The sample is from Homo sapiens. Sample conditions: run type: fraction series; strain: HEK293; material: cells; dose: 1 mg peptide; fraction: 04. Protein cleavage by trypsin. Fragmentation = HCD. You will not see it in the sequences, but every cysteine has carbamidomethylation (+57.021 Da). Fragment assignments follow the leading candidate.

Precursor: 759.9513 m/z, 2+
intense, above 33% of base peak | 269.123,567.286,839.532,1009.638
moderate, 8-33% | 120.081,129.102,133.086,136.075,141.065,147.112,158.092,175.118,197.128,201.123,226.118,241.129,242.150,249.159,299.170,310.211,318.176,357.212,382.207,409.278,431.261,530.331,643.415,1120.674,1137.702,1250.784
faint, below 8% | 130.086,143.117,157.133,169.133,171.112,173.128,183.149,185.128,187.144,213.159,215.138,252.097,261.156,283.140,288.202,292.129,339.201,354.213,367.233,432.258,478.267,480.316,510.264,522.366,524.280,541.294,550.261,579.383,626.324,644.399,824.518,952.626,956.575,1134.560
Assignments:
* 147.112 = y1 +K
* 261.156 = y2 +N
* 318.176 = y3 +G
* 431.261 = y4 +L
* 530.331 = y5 +V
* 643.415 = y6 +L
* 839.532 = y8 +PV
* 952.626 = y9 +I
* 1009.638 = y10 +G
* 1137.702 = y11 +Q
* 1250.784 = y12 +L
* 141.065 = b1 +[Carbamyl]-P
* 269.123 = b2 +Q
* 382.207 = b3 +L
* 510.264 = b4 +Q
* 567.286 = b5 +G
* 129.102 = y1-18
* 130.086 = y1-17
* 1120.674 = y11-17
* 252.097 = b2-17
* 550.261 = b5-17
* 241.129 = a2
* 354.213 = a3
* 143.117 = internal-GI-28
* 169.133 = internal-PV-28
* 171.112 = internal-GI
* 197.128 = internal-PV
* 213.159 = internal-VL
* 242.150 = internal-QL
* 299.170 = internal-LQG
* 310.211 = internal-IPV
* 367.233 = internal-GIPV
* 409.278 = internal-PVLV
* 522.366 = internal-PVLVL
* 579.383 = internal-PVLVLG
Peptide candidates:
1) [Carbamyl]-PQLQGIPVLVLGNK | 99%
PTMs: carbamylation on the N-terminus
Calculated mass: 1517.8930 Da
Precursor error: -3.2 ppm
Bonds covered: 12 of 13
Observed mass: 1517.888 Da